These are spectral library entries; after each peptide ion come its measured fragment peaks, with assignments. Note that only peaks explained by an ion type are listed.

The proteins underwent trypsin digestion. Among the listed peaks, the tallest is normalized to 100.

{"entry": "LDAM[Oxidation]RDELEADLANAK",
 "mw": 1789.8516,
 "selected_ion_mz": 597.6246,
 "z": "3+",
 "ions": [[129.10, 100, "y1-H2O"], [130.09, 68, "y1-NH3"], [147.11, 98, "y1"], [200.14, 18, "y2-H2O"], [201.12, 32, "a2"], [218.15, 51, "y2"], [229.12, 25, "b2"], [282.14, 19, "b3-H2O"], [300.15, 45, "b3"], [315.17, 19, "y3-NH3"], [332.19, 26, "y3"], [403.23, 35, "y4"], [516.31, 19, "y5"], [631.34, 24, "y6"], [702.38, 31, "y7"], [749.87, 18, "y14-CH4SO^2+"], [781.88, 19, "y14^2+"], [807.39, 28, "y15-CH4SO^2+"], [831.42, 22, "y8"], [839.39, 23, "y15^2+"], [847.36, 33, "b7"], [960.44, 17, "b8"]]}
Estimated confidence: 0.99